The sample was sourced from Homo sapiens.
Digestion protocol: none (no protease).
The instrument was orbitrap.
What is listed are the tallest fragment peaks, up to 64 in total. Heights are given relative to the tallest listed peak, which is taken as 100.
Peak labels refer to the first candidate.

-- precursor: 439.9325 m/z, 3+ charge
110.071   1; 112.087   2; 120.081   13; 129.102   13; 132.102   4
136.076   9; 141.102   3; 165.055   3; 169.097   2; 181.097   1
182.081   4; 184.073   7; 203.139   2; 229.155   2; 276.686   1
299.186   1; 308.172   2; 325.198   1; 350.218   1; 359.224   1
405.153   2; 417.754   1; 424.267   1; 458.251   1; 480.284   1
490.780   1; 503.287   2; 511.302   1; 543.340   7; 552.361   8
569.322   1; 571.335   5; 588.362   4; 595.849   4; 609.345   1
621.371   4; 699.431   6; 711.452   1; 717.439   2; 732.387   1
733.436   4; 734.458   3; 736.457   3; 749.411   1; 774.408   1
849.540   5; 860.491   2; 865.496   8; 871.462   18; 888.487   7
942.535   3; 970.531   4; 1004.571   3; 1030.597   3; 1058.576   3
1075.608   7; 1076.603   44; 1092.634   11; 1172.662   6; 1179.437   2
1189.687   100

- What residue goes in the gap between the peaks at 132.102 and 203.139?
  The gap equals 71.037 and corresponds to alanine (A), which has a residue mass of 71.037.

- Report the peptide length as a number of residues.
  Peptide length = 11 residues.

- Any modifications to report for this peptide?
  None.

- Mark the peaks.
  132.10: y1 +L | 203.14: y2 +A | 621.37: y5 +YRV | 734.46: y6 +L | 865.50: y7 +M | 511.30: y8^2+ +R | 1092.63: y9 +A | 1189.69: y10 +P | 1004.57: y8-NH3 | 1075.61: y9-NH3 | 1172.66: y10-NH3 | 141.10: PA-CO internal | 169.10: PA internal | 325.20: PAR internal | 569.32: PARML internal | 732.39: PARMLY internal | 112.09: Imm-R-NH3 | 136.08: Imm-Y

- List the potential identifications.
  KPARMLYRVAL
Probability correct: 99%

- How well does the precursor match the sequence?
  +0.4 ppm, based on a calculated m/z of 439.9323.

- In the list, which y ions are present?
  y1, y2, y5, y6, y7, y8, y9 and y10.

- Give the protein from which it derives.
  Probable helicase with zinc finger domain (HELZ, P42694), residues 288 to 298.